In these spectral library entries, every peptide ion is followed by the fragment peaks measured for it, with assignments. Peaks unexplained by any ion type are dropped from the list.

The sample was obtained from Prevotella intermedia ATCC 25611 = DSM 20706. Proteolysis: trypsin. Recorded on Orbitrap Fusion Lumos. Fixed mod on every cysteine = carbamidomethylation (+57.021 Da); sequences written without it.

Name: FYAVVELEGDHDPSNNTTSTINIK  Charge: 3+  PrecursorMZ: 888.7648
110.071 : 0.02 "immonium H"
120.081 : 0.38 "immonium F"
129.102 : 0.05 "y(1)-H2O"
130.086 : 0.03 "y(1)-NH3"
136.076 : 0.40 "immonium Y"
143.118 : 0.06 "int(AV-CO)"
147.113 : 0.08 "y(1)"
171.113 : 0.06 "int(AV)"
171.149 : 0.03 "int(VV-CO)"
199.144 : 0.02 "int(VV)"
200.139 : 0.04 "int(IN-CO)"
201.124 : 0.02 "int(VE-CO)"
207.113 : 0.03 "int(YA-CO)"
215.139 : 0.02 "int(TI)"
228.134 : 0.06 "int(IN)"
229.118 : 0.07 "int(VE)"
235.108 : 0.07 "int(YA)"
243.134 : 0.03 "int(EL)"
253.094 : 0.06 "int(DH)"
260.197 : 0.09 "y(2)"
270.182 : 0.06 "int(AVV)"
283.145 : 1.00 "a(2)"
310.115 : 0.02 "int(GDH)"
311.140 : 0.81 "b(2)"
328.187 : 0.03 "int(VVE)"
329.183 : 0.03 "int(TIN)"
334.177 : 0.07 "int(YAV)"
342.203 : 0.04 "int(VEL)"
357.214 : 0.08 "y(3)-NH3"
368.120 : 0.02 "int(DHD)"
374.240 : 0.26 "y(3)"
382.177 : 0.78 "b(3)"
399.224 : 0.06 "int(AVVE)"
416.214 : 0.02 "int(STIN)"
425.142 : 0.10 "int(GDHD)"
453.250 : 0.12 "a(4)"
471.246 : 0.02 "int(VELE)"
481.246 : 0.14 "b(4)"
487.325 : 0.08 "y(4)"
552.319 : 0.02 "a(5)"
580.314 : 0.02 "b(5)"
588.373 : 0.09 "y(5)"
675.405 : 0.12 "y(6)"
771.382 : 0.07 "y(14) 2+"
776.453 : 0.14 "y(7)"
780.356 : 0.03 "b(14) 2+"
848.896 : 0.03 "y(16)-NH3 2+"
857.407 : 0.06 "y(16) 2+"
857.908 : 0.07 "y(16) 2+ 13C"
877.500 : 0.08 "y(8)"
912.921 : 0.03 "y(17)-H2O 2+"
921.929 : 0.06 "y(17) 2+"
969.959 : 0.04 "y(18)-NH3 2+"
978.470 : 0.10 "y(18) 2+"
991.542 : 0.06 "y(9)"
1033.986 : 0.08 "y(19)-H2O 2+"
1042.992 : 0.13 "y(19) 2+"
1083.519 : 0.03 "y(20)-H2O 2+"
1084.020 : 0.07 "y(20)-NH3 2+"
1092.526 : 0.23 "y(20) 2+"
1105.585 : 0.04 "y(10)"
1133.552 : 0.03 "y(21)-NH3 2+"
1142.060 : 0.08 "y(21) 2+"
1168.573 : 0.03 "y(22)-H2O 2+"
1169.073 : 0.05 "y(22)-NH3 2+"
1177.579 : 0.15 "y(22) 2+"
1192.618 : 0.03 "y(11)"
1271.660 : 0.04 "y(12)-H2O"
1272.650 : 0.07 "y(12)-NH3"
1289.671 : 0.45 "y(12)"
1404.699 : 0.09 "y(13)"
1541.756 : 0.04 "y(14)"
1713.802 : 0.03 "y(16)"
Probability: 0.99

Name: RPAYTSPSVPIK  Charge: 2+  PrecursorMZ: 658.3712
129.102 : 0.19 "y(1)-H2O"
130.086 : 0.10 "y(1)-NH3"
136.075 : 0.03 "immonium Y"
147.113 : 0.35 "y(1)"
183.149 : 0.19 "int(PI-CO)"
197.128 : 0.03 "int(VP)"
211.144 : 0.17 "int(PI)"
260.197 : 0.07 "y(2)"
357.250 : 0.90 "y(3)"
378.197 : 0.03 "b(7)-H2O 2+"
421.712 : 0.06 "b(8)-H2O 2+"
456.317 : 0.05 "y(4)"
471.246 : 0.09 "b(9)-H2O 2+"
519.772 : 0.06 "b(10)-H2O 2+"
528.776 : 0.08 "b(10) 2+"
640.403 : 0.03 "y(6)"
649.368 : 0.09 "precursor-H2O 2+"
649.865 : 0.09 "precursor-NH3 2+"
676.341 : 0.08 "b(6)"
832.429 : 0.05 "a(8)"
842.415 : 0.16 "b(8)-H2O"
860.426 : 0.24 "b(8)"
931.500 : 0.81 "a(9)"
941.483 : 0.05 "b(9)-H2O"
959.495 : 1.00 "b(9)"
1141.634 : 0.12 "y(11)-H2O"
1159.636 : 0.05 "y(11)"
1169.630 : 0.14 "b(11)"
Probability: 0.99

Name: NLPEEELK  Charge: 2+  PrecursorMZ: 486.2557
84.081 : 0.02 "immonium K-NH3"
86.096 : 0.21 "immonium L/I"
87.055 : 0.01 "a(1)"
102.055 : 0.01 "immonium E"
129.102 : 0.06 "y(1)-H2O"
130.086 : 0.02 "y(1)-NH3"
147.113 : 0.06 "y(1)"
199.108 : 0.04 "int(PE-CO)"
200.139 : 1.00 "a(2)"
227.103 : 0.09 "int(PE)"
228.134 : 0.12 "b(2)"
241.082 : 0.01 "int(EE-H2O)"
259.093 : 0.03 "int(EE)"
260.197 : 0.08 "y(2)"
356.146 : 0.07 "int(PEE)"
363.687 : 0.01 "y(6)-H2O 2+"
370.124 : 0.01 "int(EEE-H2O)"
371.229 : 0.03 "y(3)-H2O"
372.177 : 0.02 "int(EEL)"
372.693 : 0.21 "y(6) 2+"
388.135 : 0.02 "int(EEE)"
389.240 : 0.03 "y(3)"
500.272 : 0.03 "y(4)-H2O"
518.283 : 0.08 "y(4)"
598.272 : 0.07 "int(PEEEL)"
629.315 : 0.02 "y(5)-H2O"
647.325 : 0.08 "y(5)"
726.367 : 0.02 "y(6)-H2O"
744.377 : 0.55 "y(6)"
Probability: 0.99

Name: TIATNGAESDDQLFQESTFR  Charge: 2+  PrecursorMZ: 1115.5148
175.119 : 0.21 "y(1)"
187.144 : 1.00 "a(2)"
215.139 : 0.60 "b(2)"
286.177 : 0.22 "b(3)"
322.190 : 0.11 "y(2)"
344.158 : 0.19 "int(ATNG)"
423.235 : 0.19 "y(3)"
510.268 : 0.60 "y(4)"
541.263 : 0.13 "b(6)-NH3"
639.311 : 0.28 "y(5)"
767.370 : 0.66 "y(6)"
914.438 : 0.71 "y(7)"
1027.523 : 0.45 "y(8)"
1138.549 : 0.16 "y(9)-NH3"
1155.583 : 0.45 "y(9)"
1270.608 : 0.46 "y(10)"
1385.632 : 0.31 "y(11)"
1472.672 : 0.88 "y(12)"
1601.711 : 0.59 "y(13)"
1672.736 : 0.21 "y(14)"
1729.770 : 0.41 "y(15)"
1826.799 : 0.13 "y(16)-NH3"
1843.800 : 0.19 "y(16)"
Probability: 0.99